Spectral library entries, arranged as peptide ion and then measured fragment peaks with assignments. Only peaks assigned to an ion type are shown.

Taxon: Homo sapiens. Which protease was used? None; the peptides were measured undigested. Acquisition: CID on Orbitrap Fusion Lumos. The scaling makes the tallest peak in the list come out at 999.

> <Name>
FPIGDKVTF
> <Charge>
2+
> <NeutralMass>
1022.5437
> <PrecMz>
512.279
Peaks
	166.086|139 [y1]
	217.133|187 [a2]
	245.128|206 [b2]
	267.133|195 [y2]
	358.212|67 [b3]
	390.218|159 [y7++]
	420.734|100 [b8-H2O++]
	429.739|155 [b8++]
	438.744|999 [y8++]
	666.346|818 [y6]
	739.410|115 [b7-H2O]
	757.425|156 [b7]
	779.429|667 [y7]
	858.474|284 [b8]
	876.481|131 [y8]
Match confidence: 99%

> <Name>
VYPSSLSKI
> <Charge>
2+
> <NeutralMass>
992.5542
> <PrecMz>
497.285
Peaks
	235.144|312 [a2]
	263.139|263 [b2]
	347.228|11 [y3]
	366.218|427 [y7++]
	431.737|36 [b8++]
	447.751|19 [y8++]
	600.333|27 [int(PSSLSK)]
	634.377|12 [y6]
	647.341|15 [b6]
	713.421|17 [y7-H2O]
	731.429|999 [y7]
	734.372|18 [b7]
	862.466|72 [b8]
Match confidence: 99%

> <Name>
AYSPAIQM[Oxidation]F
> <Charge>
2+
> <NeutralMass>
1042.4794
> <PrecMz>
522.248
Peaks
	166.086|33 [y1]
	207.112|28 [a2]
	235.107|24 [b2]
	313.122|63 [y2]
	322.139|154 [b3]
	423.170|37 [y3-H2O]
	424.152|66 [y3-NH3]
	441.180|970 [y3]
	490.230|41 [b5]
	554.263|66 [y4]
	585.301|69 [b6-H2O]
	603.313|999 [b6]
	722.353|285 [y6]
	731.370|66 [b7]
	809.386|31 [y7]
Match confidence: 99%

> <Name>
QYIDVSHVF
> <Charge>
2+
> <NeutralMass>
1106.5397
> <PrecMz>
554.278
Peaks
	265.154|55 [y2]
	388.187|78 [b3-NH3]
	402.213|77 [y3]
	408.715|122 [y7++]
	413.198|761 [b7-H2O++]
	462.732|999 [b8-H2O++]
	471.737|230 [b8++]
	489.245|821 [y4]
	502.229|220 [b4-H2O]
	503.212|347 [b4-NH3]
	588.314|360 [y5]
	602.281|373 [b5-NH3]
	688.328|73 [b6-H2O]
	703.342|449 [y6]
	816.431|260 [y7]
	825.389|334 [b7-H2O]
	826.375|74 [b7-NH3]
	925.437|276 [b8-NH3]
Match confidence: 99%